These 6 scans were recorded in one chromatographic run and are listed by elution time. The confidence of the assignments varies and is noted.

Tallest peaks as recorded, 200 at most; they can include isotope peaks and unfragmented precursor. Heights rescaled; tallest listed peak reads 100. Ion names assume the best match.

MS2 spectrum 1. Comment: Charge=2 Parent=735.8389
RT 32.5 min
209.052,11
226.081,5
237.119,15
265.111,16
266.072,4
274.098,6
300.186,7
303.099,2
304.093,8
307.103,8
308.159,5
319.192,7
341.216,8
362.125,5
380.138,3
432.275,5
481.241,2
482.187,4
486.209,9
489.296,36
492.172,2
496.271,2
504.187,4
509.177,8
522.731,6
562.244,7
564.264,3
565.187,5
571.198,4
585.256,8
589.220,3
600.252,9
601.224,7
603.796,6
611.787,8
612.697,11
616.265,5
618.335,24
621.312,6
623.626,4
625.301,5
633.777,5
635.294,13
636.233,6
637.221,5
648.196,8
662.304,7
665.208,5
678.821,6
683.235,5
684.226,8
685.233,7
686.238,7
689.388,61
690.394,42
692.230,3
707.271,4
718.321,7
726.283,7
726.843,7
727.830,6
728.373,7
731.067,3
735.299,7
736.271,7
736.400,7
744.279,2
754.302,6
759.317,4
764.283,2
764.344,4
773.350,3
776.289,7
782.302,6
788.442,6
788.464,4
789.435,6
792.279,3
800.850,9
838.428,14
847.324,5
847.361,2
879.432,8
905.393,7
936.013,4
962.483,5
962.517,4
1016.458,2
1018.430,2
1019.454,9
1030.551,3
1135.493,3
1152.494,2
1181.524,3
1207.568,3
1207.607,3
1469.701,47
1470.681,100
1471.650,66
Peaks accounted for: none
Candidate: unassigned

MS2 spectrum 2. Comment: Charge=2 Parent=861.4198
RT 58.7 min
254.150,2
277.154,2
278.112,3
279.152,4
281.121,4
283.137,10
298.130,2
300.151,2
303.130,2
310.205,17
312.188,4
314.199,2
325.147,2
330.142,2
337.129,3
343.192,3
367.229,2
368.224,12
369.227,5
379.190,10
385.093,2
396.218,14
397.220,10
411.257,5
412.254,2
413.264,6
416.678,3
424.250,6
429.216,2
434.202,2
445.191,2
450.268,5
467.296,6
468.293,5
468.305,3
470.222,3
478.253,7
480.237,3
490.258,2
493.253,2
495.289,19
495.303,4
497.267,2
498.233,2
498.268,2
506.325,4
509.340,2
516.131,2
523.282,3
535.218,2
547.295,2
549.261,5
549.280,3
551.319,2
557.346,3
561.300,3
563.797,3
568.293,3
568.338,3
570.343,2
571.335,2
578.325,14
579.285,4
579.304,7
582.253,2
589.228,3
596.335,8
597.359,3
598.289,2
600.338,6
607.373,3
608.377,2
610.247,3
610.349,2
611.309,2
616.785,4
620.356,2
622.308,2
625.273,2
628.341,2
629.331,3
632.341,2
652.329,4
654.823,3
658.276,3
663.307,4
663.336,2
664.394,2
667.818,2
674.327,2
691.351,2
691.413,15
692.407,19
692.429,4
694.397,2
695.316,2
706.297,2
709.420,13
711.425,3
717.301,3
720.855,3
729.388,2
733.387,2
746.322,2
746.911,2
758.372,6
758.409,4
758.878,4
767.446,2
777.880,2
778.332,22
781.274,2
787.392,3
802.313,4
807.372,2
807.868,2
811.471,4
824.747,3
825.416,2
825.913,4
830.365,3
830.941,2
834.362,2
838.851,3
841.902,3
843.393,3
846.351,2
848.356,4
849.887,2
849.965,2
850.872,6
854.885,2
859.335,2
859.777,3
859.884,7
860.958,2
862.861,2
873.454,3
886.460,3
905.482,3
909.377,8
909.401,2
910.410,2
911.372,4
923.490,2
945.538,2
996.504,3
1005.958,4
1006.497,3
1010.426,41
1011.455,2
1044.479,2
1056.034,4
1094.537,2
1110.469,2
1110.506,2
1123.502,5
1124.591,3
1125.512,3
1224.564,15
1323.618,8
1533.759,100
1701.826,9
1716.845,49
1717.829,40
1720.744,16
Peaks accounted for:
ion	m/z
y(5)	549.261
y(6)	663.307
y(7)	778.332
y(8)	909.377
y(9)	1010.426
y(10)	1123.502
y(12)	1323.618
y(14)	1533.759
b(3)	283.137
b(4)	396.218
b(5)	495.289
b(6)	596.335
b(7)	709.420
y(14)-H2O²⁺	758.372
b(4)-NH3	379.190
b(6)-H2O	578.325
b(6)-NH3	579.304
b(7)-H2O	691.413
b(9)-H2O	923.490
a(4)	368.224
a(5)	467.296
a(6)	568.338
int. PIVT	411.257
int. NPIV	424.250
a(4) 13C	369.227
y(14)-H2O²⁺ 13C	758.878
Candidate: ANPIVTITMDNGDVMK with an M+3 precursor, probability 99%

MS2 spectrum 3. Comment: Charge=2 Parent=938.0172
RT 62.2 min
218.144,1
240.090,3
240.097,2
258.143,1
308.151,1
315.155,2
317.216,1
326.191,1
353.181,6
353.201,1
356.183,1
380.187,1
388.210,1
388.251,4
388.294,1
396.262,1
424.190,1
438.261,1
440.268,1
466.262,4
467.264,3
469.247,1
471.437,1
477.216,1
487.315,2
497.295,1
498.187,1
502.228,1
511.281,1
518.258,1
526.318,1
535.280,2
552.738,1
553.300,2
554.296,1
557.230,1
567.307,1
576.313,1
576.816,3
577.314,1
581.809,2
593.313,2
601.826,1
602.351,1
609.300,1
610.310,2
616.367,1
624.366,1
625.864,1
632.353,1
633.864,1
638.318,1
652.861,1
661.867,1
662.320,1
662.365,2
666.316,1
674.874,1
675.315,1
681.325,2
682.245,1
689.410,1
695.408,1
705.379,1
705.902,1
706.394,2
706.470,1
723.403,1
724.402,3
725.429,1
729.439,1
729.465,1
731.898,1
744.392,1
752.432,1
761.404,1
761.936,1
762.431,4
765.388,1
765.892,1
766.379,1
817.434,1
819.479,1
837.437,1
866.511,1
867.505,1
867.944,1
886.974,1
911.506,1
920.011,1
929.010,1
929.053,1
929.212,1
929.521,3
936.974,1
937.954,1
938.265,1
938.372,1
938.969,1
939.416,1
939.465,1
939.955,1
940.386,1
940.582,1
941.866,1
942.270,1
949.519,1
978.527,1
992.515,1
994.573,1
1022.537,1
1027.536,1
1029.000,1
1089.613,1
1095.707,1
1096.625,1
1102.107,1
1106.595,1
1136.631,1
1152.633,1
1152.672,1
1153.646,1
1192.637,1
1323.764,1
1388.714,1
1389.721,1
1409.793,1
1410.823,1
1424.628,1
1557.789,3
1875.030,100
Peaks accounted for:
ion	m/z
y(3)	317.216
y(4)	388.251
y(5)	487.315
y(6)	602.351
y(9)	929.521
b(15)	1557.789
y(9)-H2O	911.506
b(10)-NH3	1027.536
precursor-NH3²⁺	929.010
Candidate: AYPSALVDKVEVDVAGLK with an M+1 precursor, probability 55%

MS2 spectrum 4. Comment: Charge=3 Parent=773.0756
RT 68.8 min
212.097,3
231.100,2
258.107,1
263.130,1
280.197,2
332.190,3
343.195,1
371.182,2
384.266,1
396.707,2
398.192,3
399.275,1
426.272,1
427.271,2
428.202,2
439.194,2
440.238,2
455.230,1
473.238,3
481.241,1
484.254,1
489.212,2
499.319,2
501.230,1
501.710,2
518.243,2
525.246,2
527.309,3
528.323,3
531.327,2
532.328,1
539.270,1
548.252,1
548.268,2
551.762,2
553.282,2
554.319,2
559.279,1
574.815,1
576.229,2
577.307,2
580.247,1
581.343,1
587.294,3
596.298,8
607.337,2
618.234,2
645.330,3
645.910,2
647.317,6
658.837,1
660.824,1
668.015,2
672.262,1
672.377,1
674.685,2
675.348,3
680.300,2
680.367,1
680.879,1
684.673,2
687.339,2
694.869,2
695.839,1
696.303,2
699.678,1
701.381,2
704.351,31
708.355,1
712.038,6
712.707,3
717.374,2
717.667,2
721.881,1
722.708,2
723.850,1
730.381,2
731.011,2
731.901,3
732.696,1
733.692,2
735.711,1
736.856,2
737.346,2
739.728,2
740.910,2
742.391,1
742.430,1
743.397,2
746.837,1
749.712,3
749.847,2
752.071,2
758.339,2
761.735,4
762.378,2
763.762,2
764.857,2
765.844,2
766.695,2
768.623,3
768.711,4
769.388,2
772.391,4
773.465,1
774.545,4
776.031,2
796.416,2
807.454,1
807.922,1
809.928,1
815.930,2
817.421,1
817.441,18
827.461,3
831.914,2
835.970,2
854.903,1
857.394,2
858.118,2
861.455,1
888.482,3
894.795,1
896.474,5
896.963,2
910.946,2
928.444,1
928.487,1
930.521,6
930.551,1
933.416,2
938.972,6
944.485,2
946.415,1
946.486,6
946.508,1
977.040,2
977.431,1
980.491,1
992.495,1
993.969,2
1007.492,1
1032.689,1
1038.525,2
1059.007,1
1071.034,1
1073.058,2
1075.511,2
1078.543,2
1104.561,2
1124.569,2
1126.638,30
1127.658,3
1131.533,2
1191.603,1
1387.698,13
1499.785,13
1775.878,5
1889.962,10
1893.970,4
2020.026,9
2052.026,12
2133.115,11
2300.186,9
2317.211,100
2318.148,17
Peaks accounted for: none
Candidate: no peptide assigned

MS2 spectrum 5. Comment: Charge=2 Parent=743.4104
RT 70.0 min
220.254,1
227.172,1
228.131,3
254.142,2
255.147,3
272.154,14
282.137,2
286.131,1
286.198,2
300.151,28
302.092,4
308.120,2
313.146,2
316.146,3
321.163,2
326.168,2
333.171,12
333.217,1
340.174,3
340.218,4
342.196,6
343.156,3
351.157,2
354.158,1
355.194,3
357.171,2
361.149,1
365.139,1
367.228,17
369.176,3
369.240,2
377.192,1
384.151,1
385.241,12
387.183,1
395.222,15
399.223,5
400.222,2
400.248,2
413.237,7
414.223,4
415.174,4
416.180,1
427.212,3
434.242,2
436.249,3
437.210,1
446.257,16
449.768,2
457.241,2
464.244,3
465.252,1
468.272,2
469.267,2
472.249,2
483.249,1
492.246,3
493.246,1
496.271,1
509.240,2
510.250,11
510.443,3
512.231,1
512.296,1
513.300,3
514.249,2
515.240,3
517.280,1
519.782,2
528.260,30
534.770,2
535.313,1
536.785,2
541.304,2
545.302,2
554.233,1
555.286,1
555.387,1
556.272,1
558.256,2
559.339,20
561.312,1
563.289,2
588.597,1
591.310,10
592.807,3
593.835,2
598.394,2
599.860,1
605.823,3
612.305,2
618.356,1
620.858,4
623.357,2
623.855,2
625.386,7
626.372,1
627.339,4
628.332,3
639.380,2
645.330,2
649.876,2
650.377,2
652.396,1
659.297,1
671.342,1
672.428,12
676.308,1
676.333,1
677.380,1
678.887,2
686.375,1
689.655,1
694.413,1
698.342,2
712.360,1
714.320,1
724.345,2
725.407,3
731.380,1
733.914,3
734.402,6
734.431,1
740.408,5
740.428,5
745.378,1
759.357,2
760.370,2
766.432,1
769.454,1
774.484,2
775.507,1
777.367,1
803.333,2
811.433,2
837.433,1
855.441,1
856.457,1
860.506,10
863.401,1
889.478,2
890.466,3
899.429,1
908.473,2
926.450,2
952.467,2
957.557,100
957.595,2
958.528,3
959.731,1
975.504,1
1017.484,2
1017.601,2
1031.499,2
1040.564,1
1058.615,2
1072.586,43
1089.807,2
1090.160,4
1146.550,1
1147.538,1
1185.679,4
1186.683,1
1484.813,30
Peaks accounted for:
ion	m/z
y(3)	333.171
y(4)	446.257
y(5)	559.339
y(6)	672.428
y(8)	860.506
y(9)	957.557
y(10)	1072.586
y(10)²⁺	536.785
y(11)	1185.679
y(12)²⁺	649.876
b(3)	300.151
b(4)	413.237
b(5)	528.260
b(7)	712.360
y(3)-NH3	316.146
b(4)-H2O	395.222
b(5)-H2O	510.250
b(9)-H2O	908.473
a(3)	272.154
a(4)	385.241
precursor-H2O²⁺	733.914
precursor-NH3²⁺	734.402
precursor	1484.813
int. LI	227.172
int. IDP	326.168
int. GLID	399.223
int. PSTIII	625.386
int. GLID 13C	400.222
y(12)²⁺ 13C	650.377
y(11) 13C	1186.683
Candidate: EGLIDPSTIIIDAK with an M+1 precursor, probability 99%

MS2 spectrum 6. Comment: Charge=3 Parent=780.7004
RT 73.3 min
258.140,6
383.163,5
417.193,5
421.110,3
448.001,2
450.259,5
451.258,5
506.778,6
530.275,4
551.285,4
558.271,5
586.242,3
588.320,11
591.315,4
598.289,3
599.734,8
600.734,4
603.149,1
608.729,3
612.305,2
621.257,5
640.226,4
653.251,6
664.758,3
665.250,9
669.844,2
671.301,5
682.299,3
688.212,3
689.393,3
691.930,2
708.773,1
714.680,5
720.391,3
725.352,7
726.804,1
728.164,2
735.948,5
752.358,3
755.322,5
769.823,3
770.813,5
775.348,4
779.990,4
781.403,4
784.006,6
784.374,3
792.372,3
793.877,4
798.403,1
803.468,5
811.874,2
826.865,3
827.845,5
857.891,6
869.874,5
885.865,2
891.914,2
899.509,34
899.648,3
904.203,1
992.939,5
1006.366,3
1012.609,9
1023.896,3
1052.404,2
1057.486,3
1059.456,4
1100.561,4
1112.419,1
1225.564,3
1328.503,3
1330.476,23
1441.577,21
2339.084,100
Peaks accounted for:
ion	m/z
y(5)	588.320
y(8)	899.509
y(8)²⁺	450.259
y(9)	1012.609
y(13)²⁺	792.372
y(15)²⁺	891.914
b(5)	558.271
b(11)	1328.503
b(12)	1441.577
y(2)-H2O	258.140
a(5)	530.275
Candidate: SDIEIAQEC(+57.02)EMLPITQIAEK and a sodium ion in place of a proton (+21.982 Da), position not fixed by the fragments, probability 40%

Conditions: Enzyme: trypsin.